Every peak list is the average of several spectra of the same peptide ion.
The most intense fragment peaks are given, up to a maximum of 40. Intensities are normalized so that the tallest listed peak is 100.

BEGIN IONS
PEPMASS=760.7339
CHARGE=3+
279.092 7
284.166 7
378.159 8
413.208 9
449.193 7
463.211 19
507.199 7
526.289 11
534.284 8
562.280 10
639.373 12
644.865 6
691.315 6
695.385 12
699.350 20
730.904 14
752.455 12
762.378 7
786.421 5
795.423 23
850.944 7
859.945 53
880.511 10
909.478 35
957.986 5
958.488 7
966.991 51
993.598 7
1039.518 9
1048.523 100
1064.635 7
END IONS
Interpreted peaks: 284.166 (y2); 413.208 (y3); 526.289 (y4); 639.373 (y5); 752.455 (y6); 880.511 (y7); 993.598 (y8); 1064.635 (y9); 644.865 (y11^2); 695.385 (y12^2); 730.904 (y13^2); 795.423 (y14^2); 859.945 (y15^2); 909.478 (y16^2); 966.991 (y17^2); 1048.523 (y18^2); 699.350 (y18^3); 463.211 (b4); 562.280 (b5); 691.315 (b6); 786.421 (y14-H2O^2); 850.944 (y15-H2O^2); 957.986 (y17-H2O^2); 1039.518 (y18-H2O^2); 534.284 (a5); 279.092 (internal YD); 378.159 (internal YDV); 507.199 (internal YDVE); 958.488 (y17-H2O^2 13C)
Proposed peptide: AIYDVEEATSHALQIILEHK (near certain)
Formula: C102H162N26O33
Calculated monoisotopic mass: 2279.1798 Da
Intensity explained: 97%
Cleavages seen: 16 of 19
Residues whose order the peaks leave open: A1-I2, S10-H11, H19-K20

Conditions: The sample originates from Zea mays. Peptides were fragmented with CID.